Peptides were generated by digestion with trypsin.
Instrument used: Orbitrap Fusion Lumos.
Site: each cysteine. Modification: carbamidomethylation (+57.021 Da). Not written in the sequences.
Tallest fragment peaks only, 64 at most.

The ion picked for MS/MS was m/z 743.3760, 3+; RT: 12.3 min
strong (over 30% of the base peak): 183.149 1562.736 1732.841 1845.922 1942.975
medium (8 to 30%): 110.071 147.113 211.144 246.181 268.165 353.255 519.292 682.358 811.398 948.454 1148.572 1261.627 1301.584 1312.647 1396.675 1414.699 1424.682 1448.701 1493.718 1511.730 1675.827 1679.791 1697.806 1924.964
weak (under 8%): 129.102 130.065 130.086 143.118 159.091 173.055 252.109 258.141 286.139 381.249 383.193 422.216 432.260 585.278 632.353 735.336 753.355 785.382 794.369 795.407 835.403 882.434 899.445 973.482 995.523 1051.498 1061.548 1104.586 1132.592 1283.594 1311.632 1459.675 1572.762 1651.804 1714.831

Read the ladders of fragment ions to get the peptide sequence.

For precursor m/z 743.3760 and charge 3+: neutral mass 2227.106 Da.

y series read C-terminus first; origin at water plus a proton (19.018):
y1 147.113: +128.095 = K
y2 246.181: +99.068 = V
y3 432.260: +186.079 = W
y4 519.292: +87.032 = S
y5 682.358: +163.066 = Y
y6 811.398: +129.040 = E
y7 948.454: +137.056 = H
y8 1061.548: +113.094 = L/I
y9 1148.572: +87.024 = S
y10 1311.632: +163.060 = Y
y11 1448.701: +137.069 = H
y ion 1562.736: +114.035 = perhaps N, or G + G
y ion 1675.827: +113.091 = L/I
y ion 1732.841: +57.014 = G
y ion 1845.922: +113.081 = L/I
y ion 1942.975: +97.053 = P
From the last y ion to the whole peptide (MH+): 285.14 = possibly E + R, or V + W (order not shown)

From the N-terminus, the b series, with one proton (1.007) as its origin:
b2 173.055: +172.048 = possibly D + G (order not shown)
b3 286.139: +113.084 = L/I
b4 383.193: +97.054 = P

Reading, N- to C-terminus: [172.048]LPLGL[114.035]HYSLHEYSWVK (unresolved stretches are given as masses). L is written for L/I.

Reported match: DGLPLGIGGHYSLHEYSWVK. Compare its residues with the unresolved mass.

DG accounts for the 172.048 gap (calc. 172.048).
GG accounts for the 114.035 gap (calc. 114.043).
Total: 2227.106 Da calculated, 2227.106 Da from the precursor.

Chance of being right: 99%
Marked peaks: 110.071 = immonium H | 129.102 = y1-H2O | 130.086 = y1-NH3 | 147.113 = y1 | 159.091 = immonium W | 173.055 = b2 | 183.149 = internal LP-CO | 211.144 = internal LP | 246.181 = y2 | 252.109 = internal GGH | 268.165 = internal GLP | 286.139 = b3 | 381.249 = internal GLPL | 383.193 = b4 | 432.260 = y3 | 519.292 = y4 | 682.358 = y5 | 753.355 = y12++ | 794.369 = y6-NH3 | 811.398 = y6 | 948.454 = y7 | 1061.548 = y8 | 1148.572 = y9 | 1311.632 = y10 | 1312.647 = y10 isotope | 1448.701 = y11 | 1562.736 = y13 | 1675.827 = y14 | 1714.831 = y15-H2O | 1732.841 = y15 | 1845.922 = y16 | 1924.964 = y17-H2O | 1942.975 = y17